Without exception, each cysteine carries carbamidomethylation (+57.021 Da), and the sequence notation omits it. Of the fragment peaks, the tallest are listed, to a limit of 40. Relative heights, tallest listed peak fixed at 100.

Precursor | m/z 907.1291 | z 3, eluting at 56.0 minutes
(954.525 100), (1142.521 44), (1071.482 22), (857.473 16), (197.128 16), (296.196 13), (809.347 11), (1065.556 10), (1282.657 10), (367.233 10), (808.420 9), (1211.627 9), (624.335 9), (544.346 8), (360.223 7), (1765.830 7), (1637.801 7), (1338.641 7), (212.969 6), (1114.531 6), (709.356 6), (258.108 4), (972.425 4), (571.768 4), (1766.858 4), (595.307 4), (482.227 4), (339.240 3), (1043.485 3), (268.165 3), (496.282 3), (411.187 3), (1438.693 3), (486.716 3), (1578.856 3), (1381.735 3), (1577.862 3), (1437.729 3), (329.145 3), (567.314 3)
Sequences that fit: {"(+42.01)-SSDRPSHYVAPVVAEQPPTDAINVK": "firm"}
Modifications: acetylation on the N-terminus | Formula: C119H187N33O40 | Calculated mass: 2718.3613 Da | Cleavages seen: 12 of 24 | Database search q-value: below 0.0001 | Observed mass: 2718.365 Da | Residues the ladder does not order: S1-H7, P11-V12, P18-D20, A21-I22, N23-K25
Identified fragments:
- 197.128: int PV
- 258.108: int EQ
- 268.165: int VAP
- 296.196: int PVV
- 329.145: int AEQ
- 360.223: y(3)
- 367.233: int VAPV
- 411.187: int PPTD
- 482.227: int PPTDA
- 486.716: b(8) 2+
- 544.346: y(5)
- 571.768: b(10) 2+
- 595.307: int PPTDAI
- 624.335: int PVVAEQ
- 809.347: b(7)
- 857.473: y(8)
- 954.525: y(9)
- 972.425: b(8)
- 1043.485: a(9)
- 1065.556: y(10)-NH3
- 1071.482: b(9)
- 1114.531: a(10)
- 1142.521: b(10)
- 1211.627: y(11)
- 1282.657: y(12)
- 1338.641: b(12)
- 1381.735: y(13)
- 1437.729: b(13)
- 1577.862: y(15)
- 1578.856: y(15) isotope
- 1637.801: b(15)
- 1765.830: b(16)

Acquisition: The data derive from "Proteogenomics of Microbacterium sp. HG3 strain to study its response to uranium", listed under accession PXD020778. Sample origin: Microbacterium sp. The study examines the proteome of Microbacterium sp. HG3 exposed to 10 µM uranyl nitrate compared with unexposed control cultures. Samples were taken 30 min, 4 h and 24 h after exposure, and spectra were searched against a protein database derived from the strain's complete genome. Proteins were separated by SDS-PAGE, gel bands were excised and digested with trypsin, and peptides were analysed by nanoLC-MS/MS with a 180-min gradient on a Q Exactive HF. Sample conditions: strain: HG3. The protease used was trypsin. Spectra from Q Exactive HF.